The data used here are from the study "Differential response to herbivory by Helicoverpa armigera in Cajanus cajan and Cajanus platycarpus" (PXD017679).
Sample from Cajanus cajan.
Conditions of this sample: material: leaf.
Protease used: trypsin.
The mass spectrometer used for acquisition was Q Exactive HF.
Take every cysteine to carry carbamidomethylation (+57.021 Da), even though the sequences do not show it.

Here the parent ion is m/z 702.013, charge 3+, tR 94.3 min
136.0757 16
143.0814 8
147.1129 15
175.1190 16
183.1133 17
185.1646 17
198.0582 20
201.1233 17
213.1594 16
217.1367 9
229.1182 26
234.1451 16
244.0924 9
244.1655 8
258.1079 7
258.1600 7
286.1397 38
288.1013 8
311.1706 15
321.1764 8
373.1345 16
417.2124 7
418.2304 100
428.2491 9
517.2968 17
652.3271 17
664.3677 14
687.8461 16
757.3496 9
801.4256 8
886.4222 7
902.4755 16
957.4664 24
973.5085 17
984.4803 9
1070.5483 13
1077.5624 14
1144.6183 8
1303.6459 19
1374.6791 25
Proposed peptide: LDGAEMLACGLATHFVPSSK (99%)
PTMs: only the fixed ones | Calculated monoisotopic mass: 2103.0129 Da | Backbone bonds with an ion: 13 of 19 | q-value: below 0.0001 | Taxon: Cajanus cajan | Order not shown by the fragments: L1-D2, A4-L7, C9-L11
Fragment ions:
y4 418.2304
b3 286.1397
b2 229.1182
y13 1374.6791
y12 1303.6459
y5 517.2968
y9 973.5085
y12^2 652.3271
a2 201.1233
y8 902.4755
y13^2 687.8461
int(DGAE) 373.1345
y2 234.1451
y1 147.1129
y6 664.3677
int(DGA) 244.0924
y7 801.4256
y3 321.1764
int(GAE) 258.1079